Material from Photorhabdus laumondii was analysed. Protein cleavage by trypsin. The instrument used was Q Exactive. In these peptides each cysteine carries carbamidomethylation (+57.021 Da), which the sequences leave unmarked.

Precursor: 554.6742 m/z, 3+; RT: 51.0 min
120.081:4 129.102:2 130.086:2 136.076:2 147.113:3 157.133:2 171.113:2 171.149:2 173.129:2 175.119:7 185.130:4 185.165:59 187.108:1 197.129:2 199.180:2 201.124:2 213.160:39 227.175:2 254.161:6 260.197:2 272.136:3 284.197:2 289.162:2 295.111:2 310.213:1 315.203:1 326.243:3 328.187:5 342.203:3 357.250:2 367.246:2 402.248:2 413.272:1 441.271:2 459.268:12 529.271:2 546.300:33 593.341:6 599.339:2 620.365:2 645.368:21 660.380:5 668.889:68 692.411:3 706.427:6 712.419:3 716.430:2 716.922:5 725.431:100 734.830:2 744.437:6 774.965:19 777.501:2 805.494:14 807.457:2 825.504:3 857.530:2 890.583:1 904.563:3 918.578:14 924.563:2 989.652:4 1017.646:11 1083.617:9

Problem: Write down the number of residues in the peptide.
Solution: Number of residues: 15.

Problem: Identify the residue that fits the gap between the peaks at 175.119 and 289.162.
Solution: The gap equals 114.043 and corresponds to asparagine (N), which has a residue mass of 114.043.

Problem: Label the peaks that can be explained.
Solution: 175.12 [y1]; 289.16 [y2]; 402.25 [y3]; 459.27 [y4]; 546.30 [y5]; 645.37 [y6]; 744.44 [y7]; 1083.62 [y10]; 620.37 [y11^2+]; 668.89 [y12^2+]; 725.43 [y13^2+]; 774.97 [y14^2+]; 213.16 [b2]; 326.24 [b3]; 805.49 [b7]; 918.58 [b8]; 1017.65 [b9]; 272.14 [y2-NH3]; 529.27 [y5-NH3]; 660.38 [y12-NH3^2+]; 716.43 [y13-H2O^2+]; 716.92 [y13-NH3^2+]; 185.17 [a2]; 777.50 [a7]; 890.58 [a8]; 989.65 [a9]; 171.11 [int. GI]; 187.11 [int. VS]; 254.16 [int. PR]; 310.21 [int. VLP]; 342.20 [int. EIV]; 367.25 [int. LPR]; 441.27 [int. EIVV]; 593.34 [int. PRPEI]; 692.41 [int. PRPEIV]

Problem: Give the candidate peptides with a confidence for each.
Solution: LVLPRPEIVVSGINR
Confidence in the match: 0.99
Other possibilities: none
Probably mixed in: LAVLLAHLMK (2+), giving 147.11 [y1]; 185.13 [b2]; 284.20 [b3]; 599.34 [y5]; 712.42 [y6]; 825.50 [y7]; 924.56 [y8]